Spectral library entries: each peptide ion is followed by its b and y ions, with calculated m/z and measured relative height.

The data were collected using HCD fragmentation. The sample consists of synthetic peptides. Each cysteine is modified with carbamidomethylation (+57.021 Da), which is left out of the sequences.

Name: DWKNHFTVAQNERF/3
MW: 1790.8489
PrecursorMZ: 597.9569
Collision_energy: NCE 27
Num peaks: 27
166.09 100 y1
226.12 5 y3(2+)
302.11 27 b2
322.19 8 y2
341.16 14 b5(2+)
347.17 5 y5(2+)
382.69 8 y6(2+)
414.69 16 b6(2+)
430.21 51 b3
432.22 5 y7(2+)
451.23 30 y3
482.75 3 y8(2+)
514.75 11 b8(2+)
550.27 11 b9(2+)
565.27 43 y4
614.30 3 b10(2+)
624.81 5 y10(2+)
681.31 30 b5
681.83 14 y11(2+)
693.33 49 y5
745.88 32 y12(2+)
764.37 86 y6
828.38 5 b6
863.44 38 y7
964.48 41 y8
1028.49 5 b8
1111.55 5 y9

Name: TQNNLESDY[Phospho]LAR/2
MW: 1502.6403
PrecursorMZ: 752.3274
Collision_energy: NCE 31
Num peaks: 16
175.12 14 y1
230.11 63 b2
246.16 9 y2
344.16 10 b3
359.24 7 y3
458.20 14 b4
523.73 3 y8(2+)
571.28 13 b5
602.27 26 y4
717.30 23 y5
804.33 100 y6
933.37 69 y7
1046.46 50 y8
1160.50 30 y9
1258.50 5 b10
1274.54 61 y10

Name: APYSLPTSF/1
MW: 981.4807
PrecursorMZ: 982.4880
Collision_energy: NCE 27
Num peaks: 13
169.10 5 b2
253.12 5 y2
332.16 9 b3
354.17 4 y3
419.19 25 b4
451.22 100 y4
532.28 45 b5
564.30 13 y5
629.33 3 b6
651.33 3 y6
730.38 4 b7
817.41 5 b8
911.45 4 y8

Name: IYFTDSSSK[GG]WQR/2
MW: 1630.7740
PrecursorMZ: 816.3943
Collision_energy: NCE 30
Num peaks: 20
175.12 20 y1
277.15 100 b2
303.18 13 y2
424.22 13 b3
489.26 25 y3
496.75 5 y7(2+)
525.27 3 b4
554.26 5 y8(2+)
604.79 16 y9(2+)
640.30 3 b5
678.32 33 y10(2+)
731.39 16 y4
759.85 14 y11(2+)
818.43 29 y5
905.46 39 y6
992.49 63 y7
1107.52 74 y8
1208.57 86 y9
1355.63 63 y10
1518.70 4 y11

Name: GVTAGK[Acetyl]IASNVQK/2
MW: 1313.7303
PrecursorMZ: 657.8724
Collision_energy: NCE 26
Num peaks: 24
147.11 23 y1
157.10 16 b2
258.14 33 b3
275.17 21 y2
329.18 10 b4
374.24 9 y3
386.20 4 b5
465.27 8 y8(2+)
488.28 15 y4
493.79 10 y9(2+)
529.30 13 y10(2+)
556.31 25 b6
575.31 36 y5
579.83 48 y11(2+)
646.35 100 y6
669.39 13 b7
740.43 4 b8
759.44 88 y7
929.54 25 y8
986.56 90 y9
1040.57 9 b11
1057.60 31 y10
1158.65 17 y11
1168.63 5 b12

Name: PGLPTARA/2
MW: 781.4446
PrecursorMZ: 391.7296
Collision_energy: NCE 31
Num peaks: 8
155.08 82 b2
258.15 13 y5(2+)
268.17 8 b3
317.19 3 y3
418.24 10 y4
515.29 100 y5
628.38 9 y6
685.40 43 y7